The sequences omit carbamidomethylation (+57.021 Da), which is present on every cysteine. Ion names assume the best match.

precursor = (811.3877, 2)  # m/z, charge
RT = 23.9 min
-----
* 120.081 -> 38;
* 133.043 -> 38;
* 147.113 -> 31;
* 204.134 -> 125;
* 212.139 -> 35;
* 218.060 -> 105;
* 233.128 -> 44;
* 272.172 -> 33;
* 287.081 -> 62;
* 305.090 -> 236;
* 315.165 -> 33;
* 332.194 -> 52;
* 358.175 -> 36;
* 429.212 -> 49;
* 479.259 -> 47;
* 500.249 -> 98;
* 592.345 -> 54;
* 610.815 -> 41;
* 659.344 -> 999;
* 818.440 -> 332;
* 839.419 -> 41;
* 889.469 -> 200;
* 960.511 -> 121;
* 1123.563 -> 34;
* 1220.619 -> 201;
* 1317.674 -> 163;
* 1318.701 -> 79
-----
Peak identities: 120.081 (immonium F); 133.043 (a1); 147.113 (y1); 204.134 (y2); 218.060 (b2); 287.081 (b3-18); 305.090 (b3); 315.165 (y3-17); 332.194 (y3); 358.175 (int PPY); 429.212 (int PPYA); 479.259 (y4); 500.249 (int PPYAA); 592.345 (y5); 610.815 (y11^2+); 659.344 (y12^2+); 818.440 (y7); 889.469 (y8); 960.511 (y9); 1123.563 (y10); 1220.619 (y11); 1317.674 (y12)
Proposed peptides:
1) CGSPPYAAPELFQGK	99%
Mods: only the fixed ones
Formula: C73H108N18O22S
Monoisotopic mass: 1620.7606 Da
Intensity explained: 93%
Precursor neutral mass: 1620.761 Da
Termini: one end was not made by the enzyme

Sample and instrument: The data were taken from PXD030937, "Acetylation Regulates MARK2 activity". The sample originates from Homo sapiens. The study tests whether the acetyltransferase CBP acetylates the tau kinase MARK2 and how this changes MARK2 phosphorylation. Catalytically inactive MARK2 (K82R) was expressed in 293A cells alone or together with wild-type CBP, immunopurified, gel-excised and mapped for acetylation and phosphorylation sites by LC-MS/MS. MARK2-KR immunoprecipitated from transfected 293A cells, SDS-PAGE, band excised, reduced, alkylated, in-gel trypsin digested, C18 desalted; Easy nLC 1200, PepMap C18 25 cm, 60 min gradient, Q Exactive HF DDA top15 HCD; Proteome Discoverer search with phospho and acetyl variable modifications. Proteolytic enzyme: trypsin. Acquisition: HCD on Q Exactive HF.